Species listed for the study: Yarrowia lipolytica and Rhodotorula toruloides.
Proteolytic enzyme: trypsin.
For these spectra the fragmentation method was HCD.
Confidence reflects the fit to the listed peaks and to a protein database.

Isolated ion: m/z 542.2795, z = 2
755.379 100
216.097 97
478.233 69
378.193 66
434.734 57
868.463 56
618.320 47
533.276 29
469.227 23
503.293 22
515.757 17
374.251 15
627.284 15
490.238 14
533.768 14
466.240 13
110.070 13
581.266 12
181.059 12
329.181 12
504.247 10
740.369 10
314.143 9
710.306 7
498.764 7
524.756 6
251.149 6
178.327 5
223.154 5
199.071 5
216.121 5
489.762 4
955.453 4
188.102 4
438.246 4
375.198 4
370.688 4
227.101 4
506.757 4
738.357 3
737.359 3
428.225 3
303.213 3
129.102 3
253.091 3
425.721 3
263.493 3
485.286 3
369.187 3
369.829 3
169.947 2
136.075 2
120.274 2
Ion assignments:
- 110.070: imm H
- 129.102: y1-H2O
- 188.102: a2
- 199.071: b2-NH3
- 216.097: b2
- 223.154: int. IH-CO
- 251.149: int. IH
- 253.091: int. HD
- 303.213: y2
- 329.181: b3
- 369.187: y6-H2O²⁺
- 374.251: y3
- 378.193: y6²⁺
- 434.734: y7²⁺
- 438.246: a4
- 466.240: b4
- 469.227: b8²⁺
- 485.286: y4-H2O
- 489.762: y8-H2O²⁺
- 498.764: y8²⁺
- 503.293: y4
- 533.276: precursor-H2O²⁺
- 533.768: precursor-NH3²⁺
- 581.266: b5
- 618.320: y5
- 710.306: b6
- 738.357: y6-NH3
- 755.379: y6
- 868.463: y7
Sequence: SQIHDEARK 0.99
Error: -2.2 ppm
Bond coverage: 8 of 8
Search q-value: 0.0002
Measured neutral mass: 1082.544 Da
Cleavage: one end was not made by the enzyme